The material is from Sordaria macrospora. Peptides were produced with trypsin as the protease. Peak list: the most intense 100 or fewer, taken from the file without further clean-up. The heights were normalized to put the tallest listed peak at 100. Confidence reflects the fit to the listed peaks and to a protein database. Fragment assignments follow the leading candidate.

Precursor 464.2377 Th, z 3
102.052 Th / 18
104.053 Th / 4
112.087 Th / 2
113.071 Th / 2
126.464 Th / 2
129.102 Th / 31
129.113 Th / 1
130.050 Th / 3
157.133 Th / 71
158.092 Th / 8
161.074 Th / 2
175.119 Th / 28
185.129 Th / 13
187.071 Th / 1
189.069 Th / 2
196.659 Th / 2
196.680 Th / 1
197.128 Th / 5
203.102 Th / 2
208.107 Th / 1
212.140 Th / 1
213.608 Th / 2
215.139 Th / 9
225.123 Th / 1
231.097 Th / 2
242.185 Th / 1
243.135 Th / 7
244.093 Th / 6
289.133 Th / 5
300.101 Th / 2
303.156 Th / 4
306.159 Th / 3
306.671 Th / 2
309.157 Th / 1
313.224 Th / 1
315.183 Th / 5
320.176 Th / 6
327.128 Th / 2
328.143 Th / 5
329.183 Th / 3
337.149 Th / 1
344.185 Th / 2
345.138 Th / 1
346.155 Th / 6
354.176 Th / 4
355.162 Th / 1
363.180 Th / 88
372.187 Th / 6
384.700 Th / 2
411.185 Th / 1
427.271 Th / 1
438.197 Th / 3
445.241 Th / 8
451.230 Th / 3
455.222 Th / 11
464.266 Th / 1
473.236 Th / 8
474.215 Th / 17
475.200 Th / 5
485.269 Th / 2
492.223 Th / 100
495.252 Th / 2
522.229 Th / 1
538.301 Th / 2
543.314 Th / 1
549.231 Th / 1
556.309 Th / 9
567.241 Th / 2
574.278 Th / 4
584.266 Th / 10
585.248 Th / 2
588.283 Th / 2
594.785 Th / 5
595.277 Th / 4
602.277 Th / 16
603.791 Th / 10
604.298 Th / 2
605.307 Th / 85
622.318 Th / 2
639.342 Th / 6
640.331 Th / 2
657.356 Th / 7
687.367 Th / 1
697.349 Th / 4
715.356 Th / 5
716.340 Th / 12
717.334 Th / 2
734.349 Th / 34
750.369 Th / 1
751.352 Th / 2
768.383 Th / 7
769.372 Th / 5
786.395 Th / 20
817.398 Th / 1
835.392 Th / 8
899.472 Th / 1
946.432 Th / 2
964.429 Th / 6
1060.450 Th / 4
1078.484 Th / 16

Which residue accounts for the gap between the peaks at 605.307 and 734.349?
Spacing 129.042 -> glutamate (E), residue mass 129.043.

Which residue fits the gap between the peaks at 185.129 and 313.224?
The gap amounts to 128.095; the matching residue is lysine (K) at residue mass 128.095.

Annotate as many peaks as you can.
y1 = 175.119; y2 = 306.159; y3 = 363.180; y4 = 492.223; y5 = 605.307; y5++ = 303.156; y6 = 734.349; y7 = 835.392; y8 = 964.429; y9 = 1078.484; y10++ = 603.791; b2 = 185.129; b3 = 313.224; b4 = 427.271; b5 = 556.309; b6 = 657.356; b6++ = 329.183; b7 = 786.395; b8 = 899.472; y1-NH3 = 158.092; y2-NH3 = 289.133; y3-NH3 = 346.155; y4-H2O = 474.215; y4-NH3 = 475.200; y5-NH3 = 588.283; y6-H2O = 716.340; y7-H2O = 817.398; y8-H2O = 946.432; y10-H2O++ = 594.785; y10-NH3++ = 595.277; b5-H2O = 538.301; b6-H2O = 639.342; b6-NH3 = 640.331; b6-H2O++ = 320.176; b7-H2O = 768.383; b7-NH3 = 769.372; b7-H2O++ = 384.700; a2 = 157.133; internal GM-CO = 161.074; internal EG = 187.071; internal GM = 189.069; internal ET-CO = 203.102; internal EL-CO = 215.139; internal EL-H2O = 225.123; internal ET = 231.097; internal IK = 242.185; internal EL = 243.135; internal NE = 244.093; internal NET-H2O = 327.128; internal NET = 345.138; internal KNE-H2O = 354.176; internal KNE = 372.187; internal KNET = 473.236; internal IKNE = 485.269; imm. M = 104.053; imm. R-NH3 = 112.087; imm. R = 129.113; y10++ isotope = 604.298

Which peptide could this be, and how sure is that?
AIKNETELEGMR
Reliability: high, 99%
Next best: none

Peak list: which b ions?
b2, b3, b4, b5, b6, b7 and b8.

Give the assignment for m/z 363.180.
The ion y3 gives the peak at m/z 363.180; it corresponds to the last 3 residues (GMR), charge 1+.

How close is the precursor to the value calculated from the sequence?
m/z calculated: 464.2380. Resulting error: -0.7 ppm.